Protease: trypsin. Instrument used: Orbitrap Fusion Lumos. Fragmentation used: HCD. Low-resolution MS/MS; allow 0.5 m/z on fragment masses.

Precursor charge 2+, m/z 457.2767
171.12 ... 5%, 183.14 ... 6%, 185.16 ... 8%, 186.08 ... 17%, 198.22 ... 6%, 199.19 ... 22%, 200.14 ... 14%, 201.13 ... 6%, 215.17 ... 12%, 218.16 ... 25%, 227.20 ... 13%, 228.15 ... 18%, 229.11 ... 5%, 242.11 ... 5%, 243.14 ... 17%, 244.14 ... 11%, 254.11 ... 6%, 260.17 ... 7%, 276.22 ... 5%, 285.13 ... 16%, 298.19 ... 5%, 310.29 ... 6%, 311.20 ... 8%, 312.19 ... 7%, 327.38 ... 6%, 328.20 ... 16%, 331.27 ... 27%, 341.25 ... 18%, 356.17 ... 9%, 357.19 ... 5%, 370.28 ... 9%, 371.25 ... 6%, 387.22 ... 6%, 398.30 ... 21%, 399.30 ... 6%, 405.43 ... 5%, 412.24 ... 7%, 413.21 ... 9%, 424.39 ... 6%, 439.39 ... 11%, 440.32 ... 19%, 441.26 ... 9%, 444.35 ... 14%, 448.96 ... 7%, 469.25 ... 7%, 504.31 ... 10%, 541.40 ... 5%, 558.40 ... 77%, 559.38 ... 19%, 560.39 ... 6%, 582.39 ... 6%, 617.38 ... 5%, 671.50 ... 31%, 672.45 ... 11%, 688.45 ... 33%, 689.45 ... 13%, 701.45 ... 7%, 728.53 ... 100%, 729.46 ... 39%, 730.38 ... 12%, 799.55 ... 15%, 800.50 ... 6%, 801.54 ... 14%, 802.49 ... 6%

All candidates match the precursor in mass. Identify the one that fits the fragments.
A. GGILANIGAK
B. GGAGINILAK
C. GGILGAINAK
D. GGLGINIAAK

Which one? B, GGAGINILAK.

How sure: 99%
Ion assignments:
- b3, 186.08
- a4, 215.17
- y2, 218.16
- b4, 243.14
- a5, 328.20
- y3, 331.27
- b5, 356.17
- y4, 444.35
- y5-NH3, 541.40
- y5, 558.40
- y5 isotope, 559.38
- y6, 671.50
- y6 isotope, 672.45
- y7, 728.53
- y7 isotope, 729.46
- y8, 799.55
- y8 isotope, 800.50